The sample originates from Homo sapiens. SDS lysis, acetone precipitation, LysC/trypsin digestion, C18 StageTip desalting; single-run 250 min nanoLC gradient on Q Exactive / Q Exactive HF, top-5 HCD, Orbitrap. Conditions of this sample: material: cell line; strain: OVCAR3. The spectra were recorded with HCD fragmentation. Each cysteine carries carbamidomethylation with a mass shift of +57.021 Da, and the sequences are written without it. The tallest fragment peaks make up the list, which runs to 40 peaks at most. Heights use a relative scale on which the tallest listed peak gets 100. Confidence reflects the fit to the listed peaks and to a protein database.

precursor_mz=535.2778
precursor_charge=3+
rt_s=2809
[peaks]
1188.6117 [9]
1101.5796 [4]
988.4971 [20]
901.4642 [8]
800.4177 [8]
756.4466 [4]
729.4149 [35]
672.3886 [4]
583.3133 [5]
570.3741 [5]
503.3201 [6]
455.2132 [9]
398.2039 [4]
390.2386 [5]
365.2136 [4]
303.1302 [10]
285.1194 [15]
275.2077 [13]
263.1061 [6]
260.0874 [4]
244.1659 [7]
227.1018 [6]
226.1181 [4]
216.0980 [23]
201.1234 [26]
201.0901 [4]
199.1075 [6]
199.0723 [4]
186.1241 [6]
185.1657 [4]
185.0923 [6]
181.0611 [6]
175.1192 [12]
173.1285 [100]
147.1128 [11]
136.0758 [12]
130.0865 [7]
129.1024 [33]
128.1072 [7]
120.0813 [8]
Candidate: TVSQSISGDPEIDKK - confident, 99%
Modified residues: none; Chemical formula: C67H114N18O27; Monoisotopic mass: 1602.8101 Da; Precursor error: +0.9 ppm; Bond coverage: 10 of 14; Precursor neutral mass: 1602.812 Da
Explained peaks: [(173.1285, "a(2)"), (729.4149, "y(6)"), (129.1024, "y(1)-H2O"), (201.1234, "b(2)"), (216.0980, "internal SQ"), (988.4971, "y(9)"), (285.1194, "internal SQS-H2O"), (275.2077, "y(2)"), (147.1128, "y(1)"), (303.1302, "internal SQS"), (1188.6117, "y(11)"), (455.2132, "internal DPEI"), (901.4642, "y(8)"), (130.0865, "y(1)-NH3"), (227.1018, "internal PE"), (503.3201, "y(4)"), (199.1075, "internal PE-CO"), (390.2386, "y(3)"), (583.3133, "internal PEIDK"), (260.0874, "internal SGD"), (398.2039, "b(4)-H2O"), (365.2136, "y(6)(2+)"), (1101.5796, "y(10)")]